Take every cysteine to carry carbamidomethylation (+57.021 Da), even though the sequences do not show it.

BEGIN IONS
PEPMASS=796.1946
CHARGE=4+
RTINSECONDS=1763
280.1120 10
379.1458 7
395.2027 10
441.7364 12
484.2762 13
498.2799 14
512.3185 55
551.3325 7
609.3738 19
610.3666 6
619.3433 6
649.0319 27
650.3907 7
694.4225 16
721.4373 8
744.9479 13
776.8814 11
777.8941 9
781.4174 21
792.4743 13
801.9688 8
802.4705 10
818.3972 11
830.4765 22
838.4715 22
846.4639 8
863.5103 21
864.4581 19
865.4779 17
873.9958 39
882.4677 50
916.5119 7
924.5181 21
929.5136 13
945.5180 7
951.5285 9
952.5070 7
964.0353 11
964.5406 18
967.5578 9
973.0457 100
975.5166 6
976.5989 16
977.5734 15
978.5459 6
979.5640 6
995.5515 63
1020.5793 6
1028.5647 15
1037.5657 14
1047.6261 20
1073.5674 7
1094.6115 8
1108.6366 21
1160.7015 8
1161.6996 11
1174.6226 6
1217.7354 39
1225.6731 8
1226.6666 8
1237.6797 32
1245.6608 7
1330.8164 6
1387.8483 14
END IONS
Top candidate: AGNLK(+28.03)PGDTIIEPTSGNTGIGLALAAAVK(+28.03)GYR, 0.80; something unlisted, 0.20
Neutral mass: 3180.749 Da
Marked peaks:
395.2027 y3
441.7364 b9 2+
498.2799 b10 2+
512.3185 b5
551.3325 y4
609.3738 b6
619.3433 b12 2+
649.0319 y20 3+
650.3907 y5
694.4225 y14 2+
721.4373 y6
744.9479 y15 2+
781.4174 b8
792.4743 y7
801.9688 y16 2+
802.4705 y16 2+ iso1
830.4765 y17 2+
863.5103 y8
864.4581 b9-H2O
865.4779 y18-NH3 2+
873.9958 y18 2+
882.4677 b9
924.5181 y19 2+
964.0353 y20-H2O 2+
964.5406 y20-NH3 2+
967.5578 a10
973.0457 y20 2+
976.5989 y9
995.5515 b10
1028.5647 y21-H2O 2+
1037.5657 y21 2+
1047.6261 y10
1108.6366 b11
1160.7015 y11
1161.6996 y11 iso1
1217.7354 y12
1237.6797 b12
1330.8164 y13
1387.8483 y14

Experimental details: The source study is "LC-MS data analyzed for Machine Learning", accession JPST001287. The sample comes from Mus musculus. Sample details: strain: C57BL/6; material: liver; health: healthy adult male; extract: tryptic and Lys-C peptides; mix: light and heavy dimethyl-labelled liver digest 1:1. The enzyme used for digestion was trypsin. Instrument = Q Exactive.